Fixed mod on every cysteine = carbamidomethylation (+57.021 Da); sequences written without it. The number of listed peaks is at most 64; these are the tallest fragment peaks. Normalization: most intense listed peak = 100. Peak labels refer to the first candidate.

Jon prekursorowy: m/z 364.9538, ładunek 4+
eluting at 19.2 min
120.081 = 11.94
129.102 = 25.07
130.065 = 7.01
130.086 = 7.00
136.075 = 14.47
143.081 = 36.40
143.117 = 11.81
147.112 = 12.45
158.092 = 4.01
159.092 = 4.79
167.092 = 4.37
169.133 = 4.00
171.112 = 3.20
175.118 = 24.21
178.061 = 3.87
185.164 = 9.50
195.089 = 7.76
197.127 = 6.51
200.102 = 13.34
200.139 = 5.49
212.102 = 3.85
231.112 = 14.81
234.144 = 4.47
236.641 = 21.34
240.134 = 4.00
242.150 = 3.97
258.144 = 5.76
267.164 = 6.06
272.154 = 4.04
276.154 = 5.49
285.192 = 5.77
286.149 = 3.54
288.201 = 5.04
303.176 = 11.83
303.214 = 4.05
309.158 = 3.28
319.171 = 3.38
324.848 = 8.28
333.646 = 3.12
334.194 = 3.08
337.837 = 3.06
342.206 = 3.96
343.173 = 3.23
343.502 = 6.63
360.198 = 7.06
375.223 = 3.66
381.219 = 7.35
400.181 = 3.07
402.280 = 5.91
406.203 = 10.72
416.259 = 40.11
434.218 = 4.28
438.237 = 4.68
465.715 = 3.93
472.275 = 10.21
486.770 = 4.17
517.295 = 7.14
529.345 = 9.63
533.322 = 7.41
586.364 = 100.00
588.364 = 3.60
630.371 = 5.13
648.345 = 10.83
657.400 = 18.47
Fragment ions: 175.118 y1 +R; 303.214 y2 +K; 402.280 y3 +V; 533.322 y4 +M; 267.164 y4^2+; 648.345 y5 +D; 381.219 y6^2+ +I; 438.237 y7^2+ +N; 486.770 y8^2+ +P; 324.848 y8^3+; 158.092 y1-NH3
Peptide: IKENPNIDMVKR [fairly high]
Elemental formula: C62H109N19O19S
Calculated mass: 1455.7868 Da
Share of listed intensity explained: 14%
Bond coverage: 8 of 11
Protein match: Alpha-1,4 glucan phosphorylase (pygl-1, Q9N5U1)
Location: 628-639
Precursor neutral mass: 1455.786 Da
Order not fixed by the main ion series: I1-N4

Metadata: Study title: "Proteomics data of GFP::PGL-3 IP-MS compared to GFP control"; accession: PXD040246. Organism of origin: Caenorhabditis elegans. The sample: material: embryos; treatment: heat stress (26 °C); extract: GFP-Trap immunoprecipitation. The peptides come from proteins digested with trypsin. MS2 spectra: HCD, acquired on Orbitrap Exploris 480.